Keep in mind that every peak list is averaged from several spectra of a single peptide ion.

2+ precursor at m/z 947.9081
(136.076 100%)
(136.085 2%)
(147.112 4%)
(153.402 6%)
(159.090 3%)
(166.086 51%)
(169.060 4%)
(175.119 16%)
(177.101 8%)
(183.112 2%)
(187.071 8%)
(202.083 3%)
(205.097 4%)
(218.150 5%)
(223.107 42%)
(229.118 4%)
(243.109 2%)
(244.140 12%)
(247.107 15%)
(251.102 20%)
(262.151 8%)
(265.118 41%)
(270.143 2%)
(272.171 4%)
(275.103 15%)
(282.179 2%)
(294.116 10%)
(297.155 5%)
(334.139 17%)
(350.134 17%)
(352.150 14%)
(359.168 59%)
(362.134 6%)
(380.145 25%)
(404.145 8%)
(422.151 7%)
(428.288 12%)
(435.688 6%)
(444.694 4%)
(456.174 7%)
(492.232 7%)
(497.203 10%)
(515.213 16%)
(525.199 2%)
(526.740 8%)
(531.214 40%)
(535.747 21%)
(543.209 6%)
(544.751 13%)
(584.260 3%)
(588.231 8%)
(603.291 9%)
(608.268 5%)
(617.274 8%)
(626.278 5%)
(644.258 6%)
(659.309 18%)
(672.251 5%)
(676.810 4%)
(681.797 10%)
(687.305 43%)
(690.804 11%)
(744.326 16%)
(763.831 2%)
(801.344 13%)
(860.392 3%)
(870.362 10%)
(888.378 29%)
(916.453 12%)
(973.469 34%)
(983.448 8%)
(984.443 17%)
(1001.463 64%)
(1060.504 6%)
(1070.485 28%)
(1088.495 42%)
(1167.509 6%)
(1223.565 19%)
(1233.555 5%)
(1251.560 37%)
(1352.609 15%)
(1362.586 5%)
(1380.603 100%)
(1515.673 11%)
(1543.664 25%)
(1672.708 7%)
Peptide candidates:
1) RSN(+0.98)GDGVGGSISYEYEGF (99%)
Mods: deamidation on N3
Elemental formula: C81H115N21O32
Intensity explained: 84%
Protein: Outer membrane porin F (ompF, P02931)
Protein's organism: Escherichia coli
Residues the ladder does not order: R1-S2, G4-D5
Peak assignments: 166.09 y(1), 223.11 y(2), 352.15 y(3), 515.21 y(4), 644.26 y(5), 244.14 b(2), 359.17 b(3), 531.21 b(5), 588.23 b(6), 687.31 b(7), 744.33 b(8), 801.34 b(9), 888.38 b(10), 444.69 b(10)^2, 1001.46 b(11), 1088.50 b(12), 544.75 b(12)^2, 1251.56 b(13), 626.28 b(13)^2, 1380.60 b(14), 690.80 b(14)^2, 1543.66 b(15), 1672.71 b(16), 205.10 y(2)-H2O, 334.14 y(3)-H2O, 497.20 y(4)-H2O, 870.36 b(10)-H2O, 435.69 b(10)-H2O^2, 983.45 b(11)-H2O, 984.44 b(11)-NH3, 492.23 b(11)-H2O^2, 1070.49 b(12)-H2O, 535.75 b(12)-H2O^2, 1233.56 b(13)-H2O, 617.27 b(13)-H2O^2, 1362.59 b(14)-H2O, 681.80 b(14)-H2O^2, 659.31 a(7), 860.39 a(10), 973.47 a(11), 1060.50 a(12), 1223.57 a(13), 1352.61 a(14), 1515.67 a(15), 169.06 internal-EG-H2O, 187.07 internal-EG, 202.08 internal-GGS, 251.10 internal-SY, 350.13 internal-YEG, 362.13 internal-SYE-H2O, 380.15 internal-SYE, 404.15 internal-EYE-H2O, 422.15 internal-EYE, 456.17 internal-YEY, 543.21 internal-SYEY, 136.08 imm(Y)

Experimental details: Sample from Escherichia coli. MS2 fragmentation method: HCD.